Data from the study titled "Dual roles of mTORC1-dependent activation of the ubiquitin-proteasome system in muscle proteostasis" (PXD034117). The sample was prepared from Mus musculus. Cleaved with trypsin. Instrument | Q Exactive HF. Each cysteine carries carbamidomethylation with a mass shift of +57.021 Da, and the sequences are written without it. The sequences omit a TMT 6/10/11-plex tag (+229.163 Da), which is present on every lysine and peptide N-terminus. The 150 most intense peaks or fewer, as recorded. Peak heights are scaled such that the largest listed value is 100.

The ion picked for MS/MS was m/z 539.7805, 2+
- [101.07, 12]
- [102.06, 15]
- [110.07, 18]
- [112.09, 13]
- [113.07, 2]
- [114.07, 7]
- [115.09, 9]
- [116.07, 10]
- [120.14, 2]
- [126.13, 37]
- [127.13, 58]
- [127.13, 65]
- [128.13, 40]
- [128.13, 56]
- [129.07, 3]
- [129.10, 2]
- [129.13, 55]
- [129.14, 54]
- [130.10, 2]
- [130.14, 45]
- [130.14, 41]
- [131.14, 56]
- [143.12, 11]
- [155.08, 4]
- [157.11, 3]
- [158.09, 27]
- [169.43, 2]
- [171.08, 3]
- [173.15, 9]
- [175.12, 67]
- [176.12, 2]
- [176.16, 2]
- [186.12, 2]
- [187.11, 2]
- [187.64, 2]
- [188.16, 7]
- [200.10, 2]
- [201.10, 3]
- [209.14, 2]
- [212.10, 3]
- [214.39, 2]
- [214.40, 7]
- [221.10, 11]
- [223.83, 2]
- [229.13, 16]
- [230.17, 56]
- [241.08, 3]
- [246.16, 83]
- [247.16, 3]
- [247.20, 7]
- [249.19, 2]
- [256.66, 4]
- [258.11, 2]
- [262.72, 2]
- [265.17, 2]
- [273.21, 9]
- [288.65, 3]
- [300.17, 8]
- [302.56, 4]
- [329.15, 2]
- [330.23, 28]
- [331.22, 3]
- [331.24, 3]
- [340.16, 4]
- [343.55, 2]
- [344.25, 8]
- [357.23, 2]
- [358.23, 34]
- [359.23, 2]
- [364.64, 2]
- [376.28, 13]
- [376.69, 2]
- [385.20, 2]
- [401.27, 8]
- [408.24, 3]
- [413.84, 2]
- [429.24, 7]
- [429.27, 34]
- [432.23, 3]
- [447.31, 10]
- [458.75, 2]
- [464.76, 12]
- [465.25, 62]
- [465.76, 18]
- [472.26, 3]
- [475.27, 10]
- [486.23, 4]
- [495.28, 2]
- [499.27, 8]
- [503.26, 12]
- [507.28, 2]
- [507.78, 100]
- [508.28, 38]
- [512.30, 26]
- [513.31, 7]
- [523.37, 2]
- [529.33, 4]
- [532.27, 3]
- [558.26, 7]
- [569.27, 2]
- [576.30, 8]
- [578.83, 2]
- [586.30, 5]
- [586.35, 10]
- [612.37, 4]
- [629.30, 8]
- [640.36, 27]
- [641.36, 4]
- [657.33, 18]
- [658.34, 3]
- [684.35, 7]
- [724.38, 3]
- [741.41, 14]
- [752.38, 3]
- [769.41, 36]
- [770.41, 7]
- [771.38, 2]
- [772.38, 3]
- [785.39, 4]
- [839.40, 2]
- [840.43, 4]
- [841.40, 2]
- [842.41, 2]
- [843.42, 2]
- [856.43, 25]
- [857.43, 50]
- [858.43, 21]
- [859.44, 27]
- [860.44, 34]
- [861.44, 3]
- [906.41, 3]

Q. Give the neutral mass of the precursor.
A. 1077.546 Da; that is (m/z − 1.00728) times 2.

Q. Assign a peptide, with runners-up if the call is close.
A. QAM[Oxidation]QEAR
Confidence: secure, 98%

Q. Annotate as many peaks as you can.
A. 101.07 [imm(Q)], 102.06 [imm(E)], 112.09 [imm(R-NH3)], 126.13 [tag reporter], 127.13 [tag reporter], 127.13 [tag reporter], 128.13 [tag reporter], 128.13 [tag reporter], 129.13 [tag reporter], 129.14 [tag reporter], 130.14 [tag reporter], 130.14 [tag reporter], 131.14 [tag reporter], 157.11 [y1-H2O], 158.09 [y1-NH3], 175.12 [y1], 176.12 [y1+i], 229.13 [y2-NH3], 230.17 [tag ion], 246.16 [y2], 247.16 [y2+i], 330.23 [a1], 331.24 [a1+i], 358.23 [b1], 359.23 [b1+i], 401.27 [a2], 429.27 [b2], 486.23 [y4-NH3], 503.26 [y4], 507.78 [parent-CH4SO^2], 508.28 [parent-CH4SO^2+i], 512.30 [b3-CH4SO], 513.31 [b3-CH4SO+i], 576.30 [b3], 586.30 [y5-CH4SO], 640.36 [b4-CH4SO], 641.36 [b4-CH4SO+i], 657.33 [y6-CH4SO], 658.34 [y6-CH4SO+i], 769.41 [b5-CH4SO], 770.41 [b5-CH4SO+i]

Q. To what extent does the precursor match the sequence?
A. The m/z should be 539.7793 in theory, so the error is +2.3 ppm.

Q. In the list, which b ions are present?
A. b1, b2 and b3.